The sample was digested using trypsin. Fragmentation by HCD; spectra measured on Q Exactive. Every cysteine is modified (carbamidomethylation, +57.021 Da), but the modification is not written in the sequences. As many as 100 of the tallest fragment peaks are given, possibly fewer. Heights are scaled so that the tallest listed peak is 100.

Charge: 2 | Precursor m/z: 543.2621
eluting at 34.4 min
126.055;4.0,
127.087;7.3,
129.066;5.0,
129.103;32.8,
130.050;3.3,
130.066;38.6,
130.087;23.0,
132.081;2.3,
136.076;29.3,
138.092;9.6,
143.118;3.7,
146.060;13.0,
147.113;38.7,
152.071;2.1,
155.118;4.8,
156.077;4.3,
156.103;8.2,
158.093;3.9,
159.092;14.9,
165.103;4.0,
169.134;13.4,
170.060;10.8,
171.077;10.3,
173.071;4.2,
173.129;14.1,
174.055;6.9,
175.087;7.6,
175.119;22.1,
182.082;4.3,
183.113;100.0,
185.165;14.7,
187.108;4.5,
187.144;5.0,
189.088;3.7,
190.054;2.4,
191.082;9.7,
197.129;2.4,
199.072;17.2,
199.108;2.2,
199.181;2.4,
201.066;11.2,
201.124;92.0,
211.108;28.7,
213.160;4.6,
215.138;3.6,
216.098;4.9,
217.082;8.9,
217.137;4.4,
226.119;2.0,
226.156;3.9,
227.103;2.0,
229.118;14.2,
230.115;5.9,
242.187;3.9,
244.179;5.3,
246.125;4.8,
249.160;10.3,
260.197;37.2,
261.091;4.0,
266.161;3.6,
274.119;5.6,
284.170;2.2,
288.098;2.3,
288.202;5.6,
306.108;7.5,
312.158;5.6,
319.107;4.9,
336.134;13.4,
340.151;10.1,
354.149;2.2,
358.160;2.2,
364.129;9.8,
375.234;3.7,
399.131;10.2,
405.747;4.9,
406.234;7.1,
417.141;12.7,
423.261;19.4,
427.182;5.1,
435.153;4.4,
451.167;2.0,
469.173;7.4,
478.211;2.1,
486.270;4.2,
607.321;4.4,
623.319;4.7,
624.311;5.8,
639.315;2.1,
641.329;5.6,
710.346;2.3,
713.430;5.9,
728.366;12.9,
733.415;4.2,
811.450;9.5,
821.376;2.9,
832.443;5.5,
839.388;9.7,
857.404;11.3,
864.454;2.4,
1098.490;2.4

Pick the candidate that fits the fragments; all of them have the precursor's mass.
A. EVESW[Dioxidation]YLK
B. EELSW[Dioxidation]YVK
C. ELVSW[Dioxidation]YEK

Select A (EVESW[Dioxidation]YLK).

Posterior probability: 0.90
Identified fragments:
* 147.113 = y1
* 260.197 = y2
* 423.261 = y3
* 641.329 = y4
* 728.366 = y5
* 857.404 = y6
* 229.118 = b2
* 358.160 = b3
* 129.103 = y1-18
* 130.087 = y1-17
* 242.187 = y2-18
* 406.234 = y3-17
* 623.319 = y4-18
* 710.346 = y5-18
* 839.388 = y6-18
* 211.108 = b2-18
* 340.151 = b3-18
* 427.182 = b4-18
* 201.124 = a2
* 417.141 = internal ESW[Dioxidation]-18
* 435.153 = internal ESW[Dioxidation]
* 469.173 = internal SW[Dioxidation]Y
* 136.076 = immonium Y
* 159.092 = immonium W